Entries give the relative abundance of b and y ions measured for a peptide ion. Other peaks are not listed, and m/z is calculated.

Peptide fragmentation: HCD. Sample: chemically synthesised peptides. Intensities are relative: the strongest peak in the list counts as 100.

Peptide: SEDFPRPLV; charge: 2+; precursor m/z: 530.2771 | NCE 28
118.086 4 y1
217.082 43 b2
231.170 1 y2
291.192 2 y5^2
328.223 4 y3
332.109 55 b3
364.726 2 y6^2
366.669 1 b6^2
415.196 1 b7^2
471.738 1 b8^2
479.177 3 b4
484.324 6 y4
581.377 100 y5
728.445 34 y6
732.331 6 b6
843.472 83 y7
942.468 4 b8
972.515 1 y8

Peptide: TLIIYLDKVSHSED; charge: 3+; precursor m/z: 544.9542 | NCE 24
134.045 4 y1
215.139 34 b2
263.087 1 y2
328.223 5 b3
350.119 2 y3
401.190 1 y7^2
441.307 1 b4
487.178 1 y4
515.246 2 y9^2
574.210 3 y5
596.778 21 y10^2
653.320 34 y11^2
673.279 1 y6
709.862 100 y12^2
766.404 7 y13^2
801.374 2 y7
916.401 5 y8
1029.485 5 y9
1192.548 6 y10

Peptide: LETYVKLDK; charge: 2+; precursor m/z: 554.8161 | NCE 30
147.113 14 y1
243.134 54 b2
262.140 7 y2
344.182 10 b3
375.224 10 y3
383.229 3 y6^2
433.753 26 y7^2
498.274 10 y8^2
503.319 19 y4
507.245 1 b4
602.387 25 y5
606.313 1 b5
734.408 3 b6
765.451 26 y6
866.498 100 y7
962.519 5 b8
995.541 25 y8

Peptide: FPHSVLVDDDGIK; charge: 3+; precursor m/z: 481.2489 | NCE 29
147.113 14 y1
159.113 1 y3^2
235.113 6 b4^2
245.128 1 b2
260.197 4 y2
274.140 1 y5^2
284.648 4 b5^2
317.218 13 y3
331.653 3 y6^2
341.190 6 b6^2
381.187 9 y7^2
382.187 4 b3
390.724 2 b7^2
432.245 14 y4
437.729 2 y8^2
448.237 2 b8^2
469.219 5 b4
547.272 19 y5
568.288 23 b5
599.309 3 y11^2
647.836 5 y12^2
662.299 100 y6
681.372 48 b6
761.368 44 y7
780.440 2 b7
874.452 7 y8
1060.552 1 y10

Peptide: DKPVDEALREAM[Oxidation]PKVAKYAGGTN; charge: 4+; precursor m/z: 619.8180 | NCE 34
133.061 93 y1
234.108 18 y2
244.129 37 b2
291.130 3 y3
341.182 2 b3
348.151 3 y4
369.205 1 y11^3
419.188 4 y5
440.250 1 b4
504.777 2 y10^2
553.304 9 y11^2
555.277 6 b5
577.296 4 b10^2
582.252 2 y6
598.317 3 y17^3
612.815 2 b11^2
632.340 2 b17^3
641.332 6 y18^3
662.340 5 y13^2
679.674 10 y19^3
686.694 4 b18^3
710.347 7 y7
712.697 10 y20^3
745.048 100 y21^3
748.388 4 b21^3
781.384 13 y8
861.454 2 y16^2
880.452 12 y9
896.972 3 y17^2
961.494 3 y18^2
1019.007 13 y19^2
1105.600 4 y11

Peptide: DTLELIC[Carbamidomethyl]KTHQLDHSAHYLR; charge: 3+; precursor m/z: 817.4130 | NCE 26
175.119 13 y1
217.082 15 b2
330.166 5 b3
442.230 25 y7^2
451.266 4 y3
459.209 36 b4
499.744 3 y8^2
556.286 3 y9^2
572.293 25 b5
588.325 4 y4
620.315 12 y10^2
659.362 5 y5
670.337 15 b11^2
685.377 9 b6
688.845 12 y11^2
739.368 24 y12^2
746.394 22 y6
784.393 31 b13^2
803.416 19 y13^2
852.922 16 b14^2
883.431 100 y14^2
896.438 11 b15^2
931.957 5 b16^2
939.973 63 y15^2
996.515 65 y16^2
998.480 14 y8
1000.486 4 b17^2
1061.036 41 y17^2
1111.564 10 y9
1117.579 13 y18^2
1138.560 9 b19^2
1376.682 3 y11

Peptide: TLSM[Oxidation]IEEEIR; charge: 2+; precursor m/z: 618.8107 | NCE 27
175.119 10 y1
215.139 48 b2
288.203 16 y2
302.171 10 b3
394.711 1 y6^2
417.246 8 y3
449.206 9 b4
468.229 9 y7^2
511.745 63 y8^2
546.288 19 y4
562.291 5 b5
568.287 9 y9^2
675.331 55 y5
691.333 1 b6
788.415 56 y6
820.376 1 b7
935.450 16 y7
949.418 1 b8
1022.482 100 y8
1062.502 1 b9
1135.566 1 y9

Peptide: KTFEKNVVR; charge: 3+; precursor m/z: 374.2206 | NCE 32
175.119 78 y1
230.150 2 b2
274.187 62 y2
308.200 9 y5^2
372.722 3 y6^2
373.256 74 y3
377.218 3 b3
446.256 16 y7^2
487.299 100 y4
496.780 14 y8^2
506.261 5 b4
615.394 50 y5
634.356 4 b5
744.436 53 y6
891.505 5 y7

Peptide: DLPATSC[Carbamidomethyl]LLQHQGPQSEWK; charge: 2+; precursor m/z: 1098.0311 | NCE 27
333.192 18 y2
549.267 10 y4
774.378 3 y6
831.400 22 y7
858.403 4 b8
899.931 12 y15^2
959.458 5 y8
971.487 6 b9
983.976 100 y17^2
1024.978 4 b18^2
1040.518 30 y18^2
1096.517 17 y9
1224.576 6 y10
1236.604 11 b11
1337.660 11 y11
1364.663 14 b12
1450.744 4 y12
1697.806 4 y14
1862.870 5 b17

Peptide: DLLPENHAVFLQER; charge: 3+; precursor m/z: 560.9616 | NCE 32
175.119 79 y1
229.118 53 b2
304.162 7 y2
432.220 11 y3
500.272 18 y8^2
545.304 15 y4
557.294 22 y9^2
621.815 12 y10^2
625.332 17 b11^2
670.341 100 y11^2
692.373 36 y5
726.883 19 y12^2
791.441 34 y6
862.478 23 y7
999.537 9 y8

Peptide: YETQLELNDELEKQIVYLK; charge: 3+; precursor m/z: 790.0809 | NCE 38
147.113 61 y1
260.197 56 y2
293.113 100 b2
394.161 17 b3
423.260 63 y3
446.287 2 y7^2
522.329 30 y4
567.350 2 y9^2
631.871 2 y10^2
635.304 4 b5
635.413 18 y5
689.385 6 y11^2
763.471 19 y6
802.948 10 y13^2
867.470 4 y14^2
891.566 19 y7
924.012 3 y15^2
1020.609 14 y8
1133.693 13 y9
1262.735 7 y10
1377.762 5 y11
1491.805 8 y12
1604.889 6 y13

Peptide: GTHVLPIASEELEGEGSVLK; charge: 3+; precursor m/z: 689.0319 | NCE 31
147.113 15 y1
159.076 3 b2
260.197 8 y2
296.135 3 b3
303.174 3 b6^2
359.265 3 y3
359.716 2 b7^2
395.204 8 b4
438.751 2 b9^2
446.297 3 y4
503.319 8 y5
508.288 13 b5
567.793 3 b11^2
605.341 3 b6
632.361 3 y6
688.856 9 b13^2
689.383 100 y7
718.425 5 b7
789.462 9 b8
818.425 17 y8
876.494 3 b9
931.509 11 y9
1005.536 3 b10
1060.552 6 y10
1134.579 9 b11